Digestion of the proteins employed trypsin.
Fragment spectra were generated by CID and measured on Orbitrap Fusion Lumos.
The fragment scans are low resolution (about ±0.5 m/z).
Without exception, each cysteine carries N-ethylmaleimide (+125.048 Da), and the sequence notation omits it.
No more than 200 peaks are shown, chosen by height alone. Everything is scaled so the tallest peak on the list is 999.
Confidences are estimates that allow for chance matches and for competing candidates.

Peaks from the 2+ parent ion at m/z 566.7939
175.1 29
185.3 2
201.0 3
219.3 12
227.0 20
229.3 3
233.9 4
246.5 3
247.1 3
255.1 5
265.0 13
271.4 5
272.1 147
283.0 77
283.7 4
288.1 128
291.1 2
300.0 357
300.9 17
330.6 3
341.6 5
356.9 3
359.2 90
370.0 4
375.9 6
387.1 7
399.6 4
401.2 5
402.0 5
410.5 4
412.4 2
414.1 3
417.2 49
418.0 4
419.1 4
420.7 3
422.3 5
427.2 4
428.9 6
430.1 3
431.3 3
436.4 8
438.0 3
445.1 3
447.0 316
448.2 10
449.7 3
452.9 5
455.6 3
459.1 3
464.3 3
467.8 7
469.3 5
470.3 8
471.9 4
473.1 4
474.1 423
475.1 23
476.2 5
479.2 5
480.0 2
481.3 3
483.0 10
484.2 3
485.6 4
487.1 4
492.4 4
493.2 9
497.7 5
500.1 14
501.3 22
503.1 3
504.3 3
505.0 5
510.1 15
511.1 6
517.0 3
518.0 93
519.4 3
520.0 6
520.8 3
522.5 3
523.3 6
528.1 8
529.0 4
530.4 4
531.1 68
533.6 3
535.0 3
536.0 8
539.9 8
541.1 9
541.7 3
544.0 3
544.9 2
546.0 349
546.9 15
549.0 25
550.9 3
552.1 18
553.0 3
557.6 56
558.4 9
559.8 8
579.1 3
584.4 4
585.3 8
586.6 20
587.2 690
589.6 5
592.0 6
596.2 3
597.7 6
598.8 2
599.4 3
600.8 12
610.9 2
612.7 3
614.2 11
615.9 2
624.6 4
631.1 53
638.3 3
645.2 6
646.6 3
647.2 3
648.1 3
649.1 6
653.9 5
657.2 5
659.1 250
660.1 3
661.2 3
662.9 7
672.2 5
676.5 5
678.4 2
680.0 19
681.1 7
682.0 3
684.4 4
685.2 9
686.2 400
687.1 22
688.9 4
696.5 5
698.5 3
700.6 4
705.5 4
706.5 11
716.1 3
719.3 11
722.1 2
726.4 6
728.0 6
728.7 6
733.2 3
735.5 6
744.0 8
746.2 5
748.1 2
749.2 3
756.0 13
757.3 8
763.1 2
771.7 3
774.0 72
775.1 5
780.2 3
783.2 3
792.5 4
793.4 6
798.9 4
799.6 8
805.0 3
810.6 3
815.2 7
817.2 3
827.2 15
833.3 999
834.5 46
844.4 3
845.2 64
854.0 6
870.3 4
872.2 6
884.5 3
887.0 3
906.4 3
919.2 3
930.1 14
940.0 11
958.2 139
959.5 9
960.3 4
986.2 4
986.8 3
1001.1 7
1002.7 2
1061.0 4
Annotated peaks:
y1 +R 175.1
y2 +I 288.1
y3 +A 359.2
y4 +D 474.1
y5 +L 587.2
y6 +V 686.2
y7 +F 833.3
y7 2+ 417.2
y8 2+ +C 531.1
b2 +AC 300.0
b3 +F 447.0
b4 +V 546.0
b5 +L 659.1
b6 +D 774.0
b7 +A 845.2
b8 +I 958.2
b2-NH3 283.0
a2 272.1
a4 518.0
a5 631.1
parent-H2O 2+ 557.6
b3 isotope 448.2
y4 isotope 475.1
b4 isotope 546.9
b5 isotope 660.1
y6 isotope 687.1
b6 isotope 775.1
y7 isotope 834.5
Call: ACFVLDAIR
ID confidence: almost certain, 99%
PTMs: only the fixed ones | Chemical formula: C51H81N13O14S | Monoisotopic mass: 1131.5747 Da | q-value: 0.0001 | Observed mass: 1131.573 Da